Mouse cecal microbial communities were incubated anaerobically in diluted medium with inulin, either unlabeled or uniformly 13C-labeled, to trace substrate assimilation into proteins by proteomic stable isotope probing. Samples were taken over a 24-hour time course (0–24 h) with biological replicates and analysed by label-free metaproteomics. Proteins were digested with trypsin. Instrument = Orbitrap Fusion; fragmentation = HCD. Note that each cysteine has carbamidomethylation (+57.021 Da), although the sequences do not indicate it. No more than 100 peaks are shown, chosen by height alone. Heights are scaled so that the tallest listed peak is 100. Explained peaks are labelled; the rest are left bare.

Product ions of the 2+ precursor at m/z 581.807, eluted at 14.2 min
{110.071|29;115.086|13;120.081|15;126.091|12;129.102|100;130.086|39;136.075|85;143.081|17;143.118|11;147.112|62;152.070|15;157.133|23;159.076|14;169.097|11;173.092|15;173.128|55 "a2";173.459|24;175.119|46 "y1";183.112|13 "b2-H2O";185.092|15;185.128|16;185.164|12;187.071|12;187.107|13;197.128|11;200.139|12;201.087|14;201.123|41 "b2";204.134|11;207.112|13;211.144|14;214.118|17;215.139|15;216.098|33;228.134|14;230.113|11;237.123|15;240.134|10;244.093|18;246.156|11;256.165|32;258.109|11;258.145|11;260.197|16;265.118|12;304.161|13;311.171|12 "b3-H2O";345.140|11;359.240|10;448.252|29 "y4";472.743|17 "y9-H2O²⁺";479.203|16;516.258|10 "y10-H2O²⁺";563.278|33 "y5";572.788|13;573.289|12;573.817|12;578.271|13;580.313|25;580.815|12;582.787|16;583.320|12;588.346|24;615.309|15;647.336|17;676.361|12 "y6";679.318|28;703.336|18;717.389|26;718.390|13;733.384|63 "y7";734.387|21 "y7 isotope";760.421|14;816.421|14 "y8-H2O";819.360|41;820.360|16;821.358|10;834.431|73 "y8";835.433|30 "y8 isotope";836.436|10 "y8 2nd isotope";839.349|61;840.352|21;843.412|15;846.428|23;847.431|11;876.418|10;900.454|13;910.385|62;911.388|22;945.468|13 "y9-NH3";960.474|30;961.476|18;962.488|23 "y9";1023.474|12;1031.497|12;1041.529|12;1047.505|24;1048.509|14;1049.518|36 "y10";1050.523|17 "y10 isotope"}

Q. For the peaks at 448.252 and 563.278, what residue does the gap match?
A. The spacing of 115.026 matches aspartate (D), whose residue mass is 115.027.

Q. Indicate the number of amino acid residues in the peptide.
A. It has 11 residues.

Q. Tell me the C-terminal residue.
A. Arginine, written R.

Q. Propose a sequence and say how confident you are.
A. ISQTGLDATTR (0.99)